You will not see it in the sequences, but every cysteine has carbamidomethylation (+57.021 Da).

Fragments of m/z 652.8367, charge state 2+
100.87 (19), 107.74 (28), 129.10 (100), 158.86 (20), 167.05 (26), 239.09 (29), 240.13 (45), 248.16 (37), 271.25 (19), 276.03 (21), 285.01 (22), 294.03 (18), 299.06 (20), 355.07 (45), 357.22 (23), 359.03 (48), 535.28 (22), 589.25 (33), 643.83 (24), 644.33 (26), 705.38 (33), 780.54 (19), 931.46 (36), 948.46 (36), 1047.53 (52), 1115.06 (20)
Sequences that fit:
#1 EKVQDGLTGETK (90%)
Formula: C54H93N15O22
Error: -2.4 ppm
Intensity explained: 48%
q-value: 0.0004
Taxon: Aspergillus brasiliensis
Measured neutral mass: 1303.659 Da
Order not fixed by the main ion series: E1-K2, Q4-D5, G6-L7, T8-E10, T11-K12
Explained peaks:
100.87 19 unknown
107.74 28 unknown
129.10 100 y1-H2O
158.86 20 unknown
167.05 26 unknown
239.09 29 unknown
240.13 45 b2-H2O
248.16 37 y2
271.25 19 unknown
276.03 21 unknown
285.01 22 unknown
294.03 18 unknown
299.06 20 unknown
355.07 45 unknown
357.22 23 b3
359.03 48 unknown
535.28 22 y5
589.25 33 unknown
643.83 24 precursor-H2O²⁺
644.33 26 precursor-NH3²⁺
705.38 33 y7
780.54 19 unknown
931.46 36 unknown
948.46 36 y9
1047.53 52 y10
1115.06 20 unknown

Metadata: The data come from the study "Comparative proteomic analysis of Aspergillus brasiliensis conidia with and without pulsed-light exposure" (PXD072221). The sample was sourced from Aspergillus brasiliensis CBS 101740. Experimental condition: strain: CBS 101740; material: conidia; treatment: pulsed light; dose: 1.24 J/cm2. Protein cleavage by trypsin. The peptides were measured on Q Exactive HF.